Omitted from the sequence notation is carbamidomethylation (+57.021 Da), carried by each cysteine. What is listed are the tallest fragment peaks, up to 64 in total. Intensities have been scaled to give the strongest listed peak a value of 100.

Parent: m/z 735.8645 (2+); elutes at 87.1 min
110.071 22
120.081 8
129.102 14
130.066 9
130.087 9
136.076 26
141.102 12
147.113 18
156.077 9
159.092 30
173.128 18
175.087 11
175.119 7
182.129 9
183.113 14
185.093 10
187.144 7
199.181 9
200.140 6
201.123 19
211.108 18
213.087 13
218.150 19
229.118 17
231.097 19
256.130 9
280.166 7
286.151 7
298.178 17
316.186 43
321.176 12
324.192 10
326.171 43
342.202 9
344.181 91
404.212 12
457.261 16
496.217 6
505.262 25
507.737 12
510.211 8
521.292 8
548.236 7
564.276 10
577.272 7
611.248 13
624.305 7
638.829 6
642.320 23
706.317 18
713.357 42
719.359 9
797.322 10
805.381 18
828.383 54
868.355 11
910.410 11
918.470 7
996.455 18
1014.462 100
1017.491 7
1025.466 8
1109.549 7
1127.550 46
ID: (+27.99)-TTIIWDAHTGEAK [probable]
Elemental formula: C65H99N17O22; Calculated monoisotopic mass: 1469.7151 Da; Bond coverage: 10 of 12; Observed mass: 1469.714 Da; Order not shown by the fragments: T1-T2, G10-E11
Fragment ions: H immonium at 110.071 | y1-H2O at 129.102 | y1-NH3 at 130.087 | y1 at 147.113 | W immonium at 159.092 | y2-H2O at 200.140 | y2-NH3 at 201.123 | b2-H2O at 213.087 | y2 at 218.150 | b2 at 231.097 | a3 at 316.186 | b3-H2O at 326.171 | b3 at 344.181 | y4 at 404.212 | b4 at 457.261 | y5 at 505.262 | y9 2+ at 507.737 | WDAH internal at 510.211 | y10 2+ at 564.276 | y6-H2O at 624.305 | y6 at 642.320 | y7 at 713.357 | y8 at 828.383 | y9-H2O at 996.455 | y9 at 1014.462 | y10 at 1127.550

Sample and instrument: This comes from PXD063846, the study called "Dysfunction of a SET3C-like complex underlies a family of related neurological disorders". The sample derives from Mus musculus. Experimental condition: strain: Flp-In T-REx 293; material: cells; genotype: TBLR1 knockout; treatment: bait: wild-type TBLR1-mCherry. Proteins were proteolysed with trypsin. Fragment ions were generated by HCD.